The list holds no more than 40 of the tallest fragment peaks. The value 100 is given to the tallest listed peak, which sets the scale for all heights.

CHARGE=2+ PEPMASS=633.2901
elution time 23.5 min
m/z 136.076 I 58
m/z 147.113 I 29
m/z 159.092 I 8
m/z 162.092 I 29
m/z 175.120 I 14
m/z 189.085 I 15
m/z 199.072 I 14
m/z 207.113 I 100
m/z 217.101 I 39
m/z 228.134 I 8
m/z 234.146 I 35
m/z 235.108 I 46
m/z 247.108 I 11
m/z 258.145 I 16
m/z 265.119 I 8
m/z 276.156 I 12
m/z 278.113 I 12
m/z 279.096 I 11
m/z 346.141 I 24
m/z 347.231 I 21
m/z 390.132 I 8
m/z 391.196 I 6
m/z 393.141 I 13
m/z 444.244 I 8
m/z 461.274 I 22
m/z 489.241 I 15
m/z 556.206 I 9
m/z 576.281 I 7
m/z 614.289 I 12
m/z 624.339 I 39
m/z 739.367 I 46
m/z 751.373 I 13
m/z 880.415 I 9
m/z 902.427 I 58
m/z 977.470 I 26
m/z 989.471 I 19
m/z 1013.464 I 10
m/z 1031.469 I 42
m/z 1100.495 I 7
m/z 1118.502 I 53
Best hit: FSEYDYNLSK
Assignment confidence: almost certain, 99%
Lower-ranked matches: n/a
Precursor mass error: +3.5 ppm
Backbone bonds with an ion: 9 of 9
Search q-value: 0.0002
Residues the ladder does not order: none
Annotated peaks:
ion	m/z
y1 +K	147.113
y2 +S	234.146
y3 +L	347.231
y4 +N	461.274
y5 +Y	624.339
y6 +D	739.367
y7 +Y	902.427
y8 +E	1031.469
y9 +S	1118.502
b2 +FS	235.108
y4-17	444.244
y8-18	1013.464
y9-18	1100.495
b2-18	217.101
b3-18	346.141
a2	207.113
int. NL	228.134
int. YN	278.113
int. YD	279.096
int. YNL	391.196
int. DYN	393.141
int. YDYN	556.206
immonium Y	136.076

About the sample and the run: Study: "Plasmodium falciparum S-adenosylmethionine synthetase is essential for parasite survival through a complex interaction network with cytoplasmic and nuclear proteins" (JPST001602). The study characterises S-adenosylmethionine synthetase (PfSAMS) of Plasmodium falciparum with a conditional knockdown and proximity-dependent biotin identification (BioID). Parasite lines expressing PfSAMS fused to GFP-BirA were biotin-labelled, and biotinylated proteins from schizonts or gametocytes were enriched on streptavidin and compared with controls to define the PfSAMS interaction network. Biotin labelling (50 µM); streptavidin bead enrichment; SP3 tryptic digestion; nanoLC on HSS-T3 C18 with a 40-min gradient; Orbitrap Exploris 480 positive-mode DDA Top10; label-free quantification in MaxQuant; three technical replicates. Recorded for this sample: organism: Plasmodium falciparum; strain: NF54; extract: streptavidin pull-down of biotinylated proteins; method: nanoLC-MS/MS Orbitrap Exploris 480 DDA positive mode. The digest was prepared with trypsin. Fragmentation = HCD.